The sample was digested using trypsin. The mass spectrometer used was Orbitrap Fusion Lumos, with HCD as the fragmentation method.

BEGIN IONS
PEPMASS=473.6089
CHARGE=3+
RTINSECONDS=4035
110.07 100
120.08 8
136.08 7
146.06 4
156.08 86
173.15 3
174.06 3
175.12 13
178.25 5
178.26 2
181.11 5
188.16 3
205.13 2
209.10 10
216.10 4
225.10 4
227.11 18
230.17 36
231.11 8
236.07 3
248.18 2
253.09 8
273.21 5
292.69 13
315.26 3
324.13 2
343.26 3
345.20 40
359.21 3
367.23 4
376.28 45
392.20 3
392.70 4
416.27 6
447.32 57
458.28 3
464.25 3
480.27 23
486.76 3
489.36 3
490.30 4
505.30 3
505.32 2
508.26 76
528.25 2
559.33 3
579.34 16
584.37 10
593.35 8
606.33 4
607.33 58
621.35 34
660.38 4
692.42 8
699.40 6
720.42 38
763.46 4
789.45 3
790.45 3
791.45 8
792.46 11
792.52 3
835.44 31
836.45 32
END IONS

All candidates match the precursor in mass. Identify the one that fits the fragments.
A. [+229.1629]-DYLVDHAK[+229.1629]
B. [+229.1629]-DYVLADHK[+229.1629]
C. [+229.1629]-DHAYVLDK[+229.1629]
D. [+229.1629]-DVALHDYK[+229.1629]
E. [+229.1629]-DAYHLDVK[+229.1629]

The peptide is [+229.1629]-DYLVDHAK[+229.1629] (A). Matched ions (b and y): 11 for A, 7 for B, 2 for C, 2 for D and 2 for E.

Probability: 0.99
Fragment assignments:
376.28  y1
447.32  y2
584.37  y3
292.69  y3^2
699.40  y4
345.20  b1
508.26  b2
621.35  b3
720.42  b4
835.44  b5
486.76  b6^2
480.27  a2
593.35  a3
692.42  a4
181.11  internal-HA-28
209.10  internal-HA
225.10  internal-DH-28
253.09  internal-DH
324.13  internal-DHA
110.07  immonium H
136.08  immonium Y
230.17  whole tag
836.45  b5 13C